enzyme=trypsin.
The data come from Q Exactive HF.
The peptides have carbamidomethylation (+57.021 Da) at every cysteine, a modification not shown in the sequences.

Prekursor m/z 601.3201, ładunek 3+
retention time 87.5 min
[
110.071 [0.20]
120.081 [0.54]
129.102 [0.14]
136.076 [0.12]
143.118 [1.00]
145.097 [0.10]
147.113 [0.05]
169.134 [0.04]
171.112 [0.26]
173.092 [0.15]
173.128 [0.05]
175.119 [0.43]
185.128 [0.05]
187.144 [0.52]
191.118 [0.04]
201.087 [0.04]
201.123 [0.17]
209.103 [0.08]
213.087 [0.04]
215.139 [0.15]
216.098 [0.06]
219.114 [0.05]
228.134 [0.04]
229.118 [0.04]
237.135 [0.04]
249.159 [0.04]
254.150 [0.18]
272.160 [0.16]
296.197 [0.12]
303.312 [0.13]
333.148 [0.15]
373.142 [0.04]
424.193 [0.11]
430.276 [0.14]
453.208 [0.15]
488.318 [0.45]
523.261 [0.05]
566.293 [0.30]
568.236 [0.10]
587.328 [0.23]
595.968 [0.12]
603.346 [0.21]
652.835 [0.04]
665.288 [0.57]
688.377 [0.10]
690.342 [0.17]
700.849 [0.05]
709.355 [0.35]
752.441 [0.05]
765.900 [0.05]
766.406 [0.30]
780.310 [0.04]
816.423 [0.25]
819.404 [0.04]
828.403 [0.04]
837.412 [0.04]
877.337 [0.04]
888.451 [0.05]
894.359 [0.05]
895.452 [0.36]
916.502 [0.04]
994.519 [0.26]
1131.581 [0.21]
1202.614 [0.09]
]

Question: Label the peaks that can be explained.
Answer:
- 175.119: y_1 +R
- 488.318: y_4 +SLI
- 603.346: y_5 +N[+0.9840]
- 766.406: y_6 +Y
- 895.452: y_7 +E
- 994.519: y_8 +V
- 1131.581: y_9 +H
- 566.293: y_9^2
- 1202.614: y_10 +A
- 709.355: y_12^2 +NT
- 765.900: y_13^2 +I
- 816.423: y_14^2 +T
- 171.112: b_2 +GI
- 272.160: b_3 +T
- 700.849: y_12-NH3^2
- 254.150: b_3-H2O
- 143.118: a_2
- 145.097: internal TA-CO
- 173.092: internal TA
- 173.128: internal SL-CO
- 187.144: internal IT-CO
- 201.123: internal SL
- 209.103: internal AH
- 215.139: internal IT
- 216.098: internal NT
- 228.134: internal IN
- 229.118: internal VE
- 237.135: internal HV
- 424.193: internal NTAH
- 110.071: Imm-H
- 136.076: Imm-Y

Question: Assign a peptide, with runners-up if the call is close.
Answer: GITINTAHVEYN[+0.9840]SLIR - confident